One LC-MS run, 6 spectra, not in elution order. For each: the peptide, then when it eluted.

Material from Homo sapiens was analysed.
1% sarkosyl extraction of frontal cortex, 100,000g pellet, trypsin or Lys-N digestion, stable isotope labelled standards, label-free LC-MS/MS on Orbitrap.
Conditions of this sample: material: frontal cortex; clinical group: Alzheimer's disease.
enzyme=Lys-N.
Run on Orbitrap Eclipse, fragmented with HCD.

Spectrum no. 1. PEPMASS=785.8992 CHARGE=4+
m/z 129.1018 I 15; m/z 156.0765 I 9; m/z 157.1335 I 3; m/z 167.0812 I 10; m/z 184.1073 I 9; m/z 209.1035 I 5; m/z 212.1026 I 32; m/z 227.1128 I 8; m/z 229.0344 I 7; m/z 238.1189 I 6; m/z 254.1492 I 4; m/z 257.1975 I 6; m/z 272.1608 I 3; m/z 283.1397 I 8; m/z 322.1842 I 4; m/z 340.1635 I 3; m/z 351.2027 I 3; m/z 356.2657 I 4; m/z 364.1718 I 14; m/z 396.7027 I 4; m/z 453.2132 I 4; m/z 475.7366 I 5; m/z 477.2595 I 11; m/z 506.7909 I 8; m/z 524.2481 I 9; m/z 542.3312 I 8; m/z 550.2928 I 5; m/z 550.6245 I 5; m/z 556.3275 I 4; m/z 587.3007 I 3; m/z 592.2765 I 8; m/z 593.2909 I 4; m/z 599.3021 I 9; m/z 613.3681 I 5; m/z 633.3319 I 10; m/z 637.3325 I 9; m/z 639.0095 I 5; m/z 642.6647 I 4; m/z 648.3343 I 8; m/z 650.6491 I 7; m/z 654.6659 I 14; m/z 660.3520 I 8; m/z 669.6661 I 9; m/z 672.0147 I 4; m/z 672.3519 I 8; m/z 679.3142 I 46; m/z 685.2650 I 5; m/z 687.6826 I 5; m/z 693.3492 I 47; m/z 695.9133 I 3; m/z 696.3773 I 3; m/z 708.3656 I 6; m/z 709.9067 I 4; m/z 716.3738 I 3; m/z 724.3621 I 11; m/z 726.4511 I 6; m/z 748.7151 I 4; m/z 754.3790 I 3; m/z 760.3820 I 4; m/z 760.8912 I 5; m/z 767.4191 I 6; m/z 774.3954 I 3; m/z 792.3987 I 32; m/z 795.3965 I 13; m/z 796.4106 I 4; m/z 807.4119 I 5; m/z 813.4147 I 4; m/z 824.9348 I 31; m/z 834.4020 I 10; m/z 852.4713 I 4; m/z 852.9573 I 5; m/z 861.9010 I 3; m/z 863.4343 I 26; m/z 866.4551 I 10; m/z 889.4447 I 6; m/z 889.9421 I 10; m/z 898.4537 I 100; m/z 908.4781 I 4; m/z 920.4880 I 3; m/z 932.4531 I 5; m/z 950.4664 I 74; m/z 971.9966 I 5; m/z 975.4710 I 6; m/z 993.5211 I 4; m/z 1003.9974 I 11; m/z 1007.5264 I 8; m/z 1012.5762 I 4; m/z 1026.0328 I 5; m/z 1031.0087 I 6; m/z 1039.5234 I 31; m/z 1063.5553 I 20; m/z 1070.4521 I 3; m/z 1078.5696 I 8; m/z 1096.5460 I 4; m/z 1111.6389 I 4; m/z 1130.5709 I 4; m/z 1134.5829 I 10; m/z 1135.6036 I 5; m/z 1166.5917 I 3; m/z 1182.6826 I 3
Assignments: 156.0765 [y1+ +H]; 227.1128 [y2+ +A]; 364.1718 [y3+ +H]; 477.2595 [y4+ +L]; 592.2765 [y5+ +D]; 679.3142 [y6+ +S]; 340.1635 [y6++]; 792.3987 [y7+ +L]; 396.7027 [y7++]; 863.4343 [y8+ +A]; 950.4664 [y9+ +S]; 475.7366 [y9++]; 1063.5553 [y10+ +L]; 1134.5829 [y11+ +A]; 861.9010 [y16++]; 257.1975 [b2+ +KK]; 129.1018 [b2++]; 356.2657 [b3+ +V]; 542.3312 [b5+ +AD]; 613.3681 [b6+ +A]; 726.4511 [b7+ +L]; 1012.5762 [b10+ +TNA]; 506.7909 [b10++]; 1111.6389 [b11+ +V]; 556.3275 [b11++]; 1182.6826 [b12+ +A]; 709.9067 [b14++ +HV]; 767.4191 [b15++ +D]; 824.9348 [b16++ +D]; 550.2928 [b16+++]; 898.4537 [b17++ +M[+15.9949]]; 599.3021 [b17+++]; 1003.9974 [b19++ +PN]; 669.6661 [b19+++]; 1039.5234 [b20++ +A]; 693.3492 [b20+++]; 209.1035 [y2-H2O+]; 774.3954 [y7-H2O+]; 932.4531 [y9-H2O+]; 889.4447 [b17-H2O++]; 889.9421 [b17-NH3++]; 1031.0087 [b20-NH3++]; 1130.5709 [b22-H2O++]; 1166.5917 [b23-NH3++]; 184.1073 [int PN-CO]; 212.1026 [int PN]; 254.1492 [int ALS-H2O]; 272.1608 [int ALS]; 283.1397 [int PNA]; 322.1842 [int LHA]; 550.6245 [b16+++ M+1]
Best candidate: KKVADALTNAVAHVDDM[+15.9949]PNALSALSDLHAH (0.99)
Eluted at 79.1 min

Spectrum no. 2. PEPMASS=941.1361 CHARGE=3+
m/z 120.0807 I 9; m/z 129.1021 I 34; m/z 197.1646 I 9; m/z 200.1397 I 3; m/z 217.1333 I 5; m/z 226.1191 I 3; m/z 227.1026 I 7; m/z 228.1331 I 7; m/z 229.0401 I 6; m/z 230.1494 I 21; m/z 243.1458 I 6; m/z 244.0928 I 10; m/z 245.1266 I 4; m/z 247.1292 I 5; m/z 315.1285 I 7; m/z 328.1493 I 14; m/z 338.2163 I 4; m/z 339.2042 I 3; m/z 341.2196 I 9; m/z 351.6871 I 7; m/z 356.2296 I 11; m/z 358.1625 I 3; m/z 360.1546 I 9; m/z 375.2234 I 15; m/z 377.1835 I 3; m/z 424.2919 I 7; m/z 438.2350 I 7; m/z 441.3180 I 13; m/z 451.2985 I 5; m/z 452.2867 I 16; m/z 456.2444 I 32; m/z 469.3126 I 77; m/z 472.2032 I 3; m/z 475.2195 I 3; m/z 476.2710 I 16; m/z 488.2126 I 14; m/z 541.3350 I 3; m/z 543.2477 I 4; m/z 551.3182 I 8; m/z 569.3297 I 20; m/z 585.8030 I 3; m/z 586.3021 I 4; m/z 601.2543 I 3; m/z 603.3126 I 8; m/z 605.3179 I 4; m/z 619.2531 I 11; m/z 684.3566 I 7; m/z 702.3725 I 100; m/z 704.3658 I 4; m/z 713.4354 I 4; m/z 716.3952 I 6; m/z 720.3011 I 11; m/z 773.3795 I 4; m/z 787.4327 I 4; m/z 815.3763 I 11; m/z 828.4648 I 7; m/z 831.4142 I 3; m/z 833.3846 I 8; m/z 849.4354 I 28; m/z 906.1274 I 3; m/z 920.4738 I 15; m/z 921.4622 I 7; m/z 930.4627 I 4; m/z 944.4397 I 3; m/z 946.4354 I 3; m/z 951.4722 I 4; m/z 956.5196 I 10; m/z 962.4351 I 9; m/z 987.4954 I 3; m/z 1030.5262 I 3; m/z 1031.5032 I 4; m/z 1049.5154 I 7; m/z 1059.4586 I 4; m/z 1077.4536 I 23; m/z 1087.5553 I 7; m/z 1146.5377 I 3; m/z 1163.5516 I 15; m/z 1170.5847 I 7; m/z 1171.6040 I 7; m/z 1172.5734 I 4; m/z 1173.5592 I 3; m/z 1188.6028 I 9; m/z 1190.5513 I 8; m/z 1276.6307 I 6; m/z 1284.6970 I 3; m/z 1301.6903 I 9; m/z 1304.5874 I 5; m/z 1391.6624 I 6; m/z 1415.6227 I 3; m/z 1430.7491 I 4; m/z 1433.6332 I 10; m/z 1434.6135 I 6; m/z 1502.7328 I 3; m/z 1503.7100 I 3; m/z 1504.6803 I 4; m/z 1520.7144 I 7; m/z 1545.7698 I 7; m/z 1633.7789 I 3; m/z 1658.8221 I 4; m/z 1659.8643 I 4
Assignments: 247.1292 [y2+ +LD]; 375.2234 [y3+ +K]; 476.2710 [y4+ +T]; 605.3179 [y5+ +E]; 702.3725 [y6+ +P]; 351.6871 [y6++]; 849.4354 [y7+ +F]; 920.4738 [y8+ +A]; 1049.5154 [y9+ +E]; 1163.5516 [y10+ +N]; 1276.6307 [y11+ +L]; 1391.6624 [y12+ +D]; 1520.7144 [y13+ +E]; 1633.7789 [y14+ +I]; 243.1458 [b2+ +KN]; 356.2296 [b3+ +L]; 469.3126 [b4+ +I]; 713.4354 [b6+ +PF]; 828.4648 [b7+ +D]; 956.5196 [b8+ +Q]; 1087.5553 [b9+ +M]; 1188.6028 [b10+ +T]; 1301.6903 [b11+ +I]; 1430.7491 [b12+ +E]; 1545.7698 [b13+ +D]; 773.3795 [b13++]; 1658.8221 [b14+ +L]; 951.4722 [b16++ +NE]; 1173.5592 [b20++]; 684.3566 [y6-H2O+]; 831.4142 [y7-H2O+]; 1031.5032 [y9-H2O+]; 1146.5377 [y10-NH3+]; 1503.7100 [y13-NH3+]; 226.1191 [b2-NH3+]; 338.2163 [b3-H2O+]; 339.2042 [b3-NH3+]; 451.2985 [b4-H2O+]; 452.2867 [b4-NH3+]; 1170.5847 [b10-H2O+]; 585.8030 [b10-H2O++]; 586.3021 [b10-NH3++]; 441.3180 [a4+]; 200.1397 [int NL-CO]; 217.1333 [int PF-CO]; 227.1026 [int PE]; 228.1331 [int NL]; 230.1494 [int TK]; 244.0928 [int DQ]; 245.1266 [int PF]; 315.1285 [int NEA]; 328.1493 [int PET]; 341.2196 [int NLI]; 358.1625 [int IED]; 360.1546 [int PFD]; 456.2444 [int PETK]; 472.2032 [int EDLN]; 475.2195 [int MTIE]; 488.2126 [int PFDQ]; 569.3297 [int PETKL]; 619.2531 [int PFDQM]; 720.3011 [int PFDQMT]; 120.0807 [immonium F]
Best candidate: KNLIPFDQMTIEDLNEAFPETKLD (0.99)
Eluted at 105.3 min

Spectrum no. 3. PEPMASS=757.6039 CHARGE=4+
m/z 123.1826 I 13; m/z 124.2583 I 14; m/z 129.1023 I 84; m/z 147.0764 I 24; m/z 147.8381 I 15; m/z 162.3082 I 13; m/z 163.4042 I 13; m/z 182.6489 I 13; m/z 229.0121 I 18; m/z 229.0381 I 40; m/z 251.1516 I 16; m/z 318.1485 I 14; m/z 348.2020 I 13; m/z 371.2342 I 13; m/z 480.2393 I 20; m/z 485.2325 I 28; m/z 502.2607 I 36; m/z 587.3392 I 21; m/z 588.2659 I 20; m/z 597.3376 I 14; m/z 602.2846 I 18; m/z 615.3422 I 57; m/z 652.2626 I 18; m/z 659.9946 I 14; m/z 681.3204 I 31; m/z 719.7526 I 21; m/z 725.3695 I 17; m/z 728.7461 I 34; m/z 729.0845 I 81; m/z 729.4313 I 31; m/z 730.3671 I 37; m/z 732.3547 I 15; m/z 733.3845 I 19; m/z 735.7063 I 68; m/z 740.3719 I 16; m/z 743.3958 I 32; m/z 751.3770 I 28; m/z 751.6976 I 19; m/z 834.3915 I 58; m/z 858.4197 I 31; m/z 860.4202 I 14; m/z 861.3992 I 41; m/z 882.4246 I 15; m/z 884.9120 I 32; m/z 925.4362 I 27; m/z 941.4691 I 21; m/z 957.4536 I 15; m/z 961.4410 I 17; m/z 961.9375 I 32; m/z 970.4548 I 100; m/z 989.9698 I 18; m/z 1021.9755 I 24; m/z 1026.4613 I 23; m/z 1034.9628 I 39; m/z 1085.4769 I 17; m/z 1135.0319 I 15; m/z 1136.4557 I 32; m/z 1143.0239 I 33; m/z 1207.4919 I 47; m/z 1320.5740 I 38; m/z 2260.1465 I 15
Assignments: 732.3547 [y6+]; 861.3992 [y7+ +E]; 1136.4557 [y9+ +C[+57.0215]D]; 1207.4919 [y10+ +A]; 1320.5740 [y11+ +L]; 834.3915 [y14++ +PLH]; 884.9120 [y15++ +T]; 970.4548 [y17++ +GN]; 1034.9628 [y18++ +E]; 1085.4769 [y19++ +T]; 1143.0239 [y20++ +D]; 502.2607 [b5+]; 615.3422 [b6+ +I]; 743.3958 [b7+ +Q]; 858.4197 [b8+ +D]; 480.2393 [b9++ +T]; 961.4410 [y17-H2O++]; 961.9375 [y17-NH3++]; 1026.4613 [y18-NH3++]; 485.2325 [b5-NH3+]; 597.3376 [b6-H2O+]; 941.4691 [b9-H2O+]; 251.1516 [int LH]; 348.2020 [int PLH]
Best candidate: KASTNIQDTEGNTPLHLAC[+57.0215]DEERVEEA (0.99)
Eluted at 57.7 min

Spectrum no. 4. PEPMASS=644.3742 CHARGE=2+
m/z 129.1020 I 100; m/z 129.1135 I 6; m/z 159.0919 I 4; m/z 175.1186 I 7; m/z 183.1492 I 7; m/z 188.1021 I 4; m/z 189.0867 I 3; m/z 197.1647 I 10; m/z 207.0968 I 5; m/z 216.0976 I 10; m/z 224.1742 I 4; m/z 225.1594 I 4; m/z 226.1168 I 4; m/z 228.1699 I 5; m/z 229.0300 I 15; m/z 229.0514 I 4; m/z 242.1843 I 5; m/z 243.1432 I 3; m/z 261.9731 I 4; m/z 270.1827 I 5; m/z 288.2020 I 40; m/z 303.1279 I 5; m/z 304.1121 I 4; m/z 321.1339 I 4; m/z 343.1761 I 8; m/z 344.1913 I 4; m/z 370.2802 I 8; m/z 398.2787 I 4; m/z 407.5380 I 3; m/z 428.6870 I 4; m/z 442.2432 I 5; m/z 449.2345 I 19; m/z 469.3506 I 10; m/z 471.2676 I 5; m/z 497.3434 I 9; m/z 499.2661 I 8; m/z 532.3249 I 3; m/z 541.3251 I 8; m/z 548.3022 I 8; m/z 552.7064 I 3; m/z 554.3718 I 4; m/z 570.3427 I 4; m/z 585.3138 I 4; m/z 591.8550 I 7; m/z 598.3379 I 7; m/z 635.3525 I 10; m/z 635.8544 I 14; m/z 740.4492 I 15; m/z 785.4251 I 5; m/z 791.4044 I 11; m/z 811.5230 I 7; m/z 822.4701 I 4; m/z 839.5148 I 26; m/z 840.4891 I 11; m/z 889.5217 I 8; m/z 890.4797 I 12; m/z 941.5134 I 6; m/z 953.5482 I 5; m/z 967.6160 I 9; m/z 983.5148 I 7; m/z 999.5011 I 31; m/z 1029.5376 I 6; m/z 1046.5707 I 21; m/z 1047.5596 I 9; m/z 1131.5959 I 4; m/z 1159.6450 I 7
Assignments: 207.0968 [y2+ +TS]; 449.2345 [y4+ +KN]; 548.3022 [y5+ +V]; 791.4044 [y7+ +GW]; 890.4797 [y8+ +V]; 1046.5707 [y10+ +GV]; 1159.6450 [y11+ +I]; 242.1843 [b2+ +KI]; 398.2787 [b4+ +GV]; 497.3434 [b5+ +V]; 554.3718 [b6+ +G]; 740.4492 [b7+ +W]; 839.5148 [b8+ +V]; 967.6160 [b9+ +K]; 541.3251 [b10++ +N]; 591.8550 [b11++ +T]; 189.0867 [y2-H2O+]; 303.1279 [y3-H2O+]; 304.1121 [y3-NH3+]; 1029.5376 [y10-NH3+]; 224.1742 [b2-H2O+]; 225.1594 [b2-NH3+]; 532.3249 [b10-H2O++]; 370.2802 [a4+]; 469.3506 [a5+]; 811.5230 [a8+]; 635.8544 [prec-NH3++]; 270.1827 [int IGV]; 343.1761 [int VGW]; 344.1913 [int KNT]; 442.2432 [int VVGW]; 159.0919 [immonium W]
Best candidate: KIGVVGWVKNTS (0.99)
Eluted at 49.7 min

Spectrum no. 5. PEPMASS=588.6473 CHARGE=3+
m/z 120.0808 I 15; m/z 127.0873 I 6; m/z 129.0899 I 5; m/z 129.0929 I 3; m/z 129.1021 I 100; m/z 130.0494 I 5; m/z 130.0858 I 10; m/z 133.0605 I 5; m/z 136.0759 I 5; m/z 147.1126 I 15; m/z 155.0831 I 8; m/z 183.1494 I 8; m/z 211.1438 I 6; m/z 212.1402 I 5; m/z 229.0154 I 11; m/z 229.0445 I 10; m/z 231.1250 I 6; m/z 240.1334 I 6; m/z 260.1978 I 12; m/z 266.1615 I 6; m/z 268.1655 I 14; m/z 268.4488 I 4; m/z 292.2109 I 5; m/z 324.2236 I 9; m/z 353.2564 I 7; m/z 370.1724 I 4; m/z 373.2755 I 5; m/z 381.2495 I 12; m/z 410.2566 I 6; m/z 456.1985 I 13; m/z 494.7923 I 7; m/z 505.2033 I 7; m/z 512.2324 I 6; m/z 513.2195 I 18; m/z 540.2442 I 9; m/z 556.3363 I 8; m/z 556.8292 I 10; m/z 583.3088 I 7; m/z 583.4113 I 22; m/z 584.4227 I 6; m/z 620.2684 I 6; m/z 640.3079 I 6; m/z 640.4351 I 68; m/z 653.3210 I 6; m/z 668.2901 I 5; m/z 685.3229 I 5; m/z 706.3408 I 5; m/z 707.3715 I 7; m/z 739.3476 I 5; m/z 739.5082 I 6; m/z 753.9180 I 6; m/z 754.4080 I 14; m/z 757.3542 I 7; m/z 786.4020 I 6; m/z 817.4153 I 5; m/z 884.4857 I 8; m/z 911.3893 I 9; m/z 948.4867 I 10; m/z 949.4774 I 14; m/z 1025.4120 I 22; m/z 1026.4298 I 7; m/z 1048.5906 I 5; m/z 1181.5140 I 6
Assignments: 147.1126 [y1+ +K]; 260.1978 [y2+ +I]; 373.2755 [y3+ +I]; 583.4113 [y5+ +PL]; 292.2109 [y5++]; 640.4351 [y6+ +G]; 739.5082 [y7+ +V]; 266.1615 [b2+ +KH]; 739.3476 [b6+]; 370.1724 [b6++]; 911.3893 [b8+ +GD]; 456.1985 [b8++]; 1025.4120 [b9+ +N]; 513.2195 [b9++]; 1181.5140 [b11+ +VG]; 129.1021 [y1-H2O+]; 130.0858 [y1-NH3+]; 620.2684 [b5-H2O+]; 268.1655 [int GPL]; 381.2495 [int GPLI]
Best candidate: KHNEETGDNVGPLIIK (0.99)
Eluted at 42.4 min

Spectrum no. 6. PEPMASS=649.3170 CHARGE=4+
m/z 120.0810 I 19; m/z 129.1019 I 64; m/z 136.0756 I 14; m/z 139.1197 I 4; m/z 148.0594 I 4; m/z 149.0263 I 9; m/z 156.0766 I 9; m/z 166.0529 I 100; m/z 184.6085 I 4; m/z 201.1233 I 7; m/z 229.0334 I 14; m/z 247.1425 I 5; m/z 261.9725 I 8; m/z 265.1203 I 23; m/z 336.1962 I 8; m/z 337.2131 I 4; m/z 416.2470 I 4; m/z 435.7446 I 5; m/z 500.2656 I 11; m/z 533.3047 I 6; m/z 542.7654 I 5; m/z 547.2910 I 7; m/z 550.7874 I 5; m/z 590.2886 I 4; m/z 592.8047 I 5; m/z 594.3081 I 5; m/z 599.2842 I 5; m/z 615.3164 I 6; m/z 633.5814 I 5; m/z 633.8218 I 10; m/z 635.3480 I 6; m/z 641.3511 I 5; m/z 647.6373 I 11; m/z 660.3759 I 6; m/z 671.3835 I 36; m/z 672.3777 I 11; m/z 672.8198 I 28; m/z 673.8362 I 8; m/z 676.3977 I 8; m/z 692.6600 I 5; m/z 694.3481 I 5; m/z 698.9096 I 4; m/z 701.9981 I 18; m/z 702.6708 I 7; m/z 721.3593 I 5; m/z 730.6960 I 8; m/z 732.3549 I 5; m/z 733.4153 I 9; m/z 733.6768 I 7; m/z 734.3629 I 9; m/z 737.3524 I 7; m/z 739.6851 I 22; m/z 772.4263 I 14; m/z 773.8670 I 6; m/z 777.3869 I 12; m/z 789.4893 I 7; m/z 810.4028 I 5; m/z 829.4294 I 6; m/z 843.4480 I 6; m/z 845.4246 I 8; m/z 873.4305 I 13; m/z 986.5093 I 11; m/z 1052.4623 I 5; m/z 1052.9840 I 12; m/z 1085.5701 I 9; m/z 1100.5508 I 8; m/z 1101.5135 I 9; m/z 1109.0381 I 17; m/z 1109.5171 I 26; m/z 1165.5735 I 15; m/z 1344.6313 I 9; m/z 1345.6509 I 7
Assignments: 166.0529 [y1+ +M[+15.9949]]; 265.1203 [y2+ +V]; 533.3047 [b4+]; 733.4153 [b6+ +SI]; 435.7446 [b7++ +H]; 500.2656 [b8++ +E]; 550.7874 [b9++ +T]; 615.3164 [b10++ +E]; 1344.6313 [b11+ +D]; 672.8198 [b11++]; 721.3593 [b12++ +P]; 647.6373 [b16+++]; 701.9981 [b17+++ +Y]; 1109.0381 [b18++ +L]; 739.6851 [b18+++]; 1165.5735 [b19++ +L]; 777.3869 [b19+++]; 810.4028 [b20+++ +V]; 201.1233 [y2-CH4SO+]; 136.0756 [immonium Y]
Best candidate: KYQLSIHETEDPNDNRYLLVM[+15.9949] (0.99)
Eluted at 69.7 min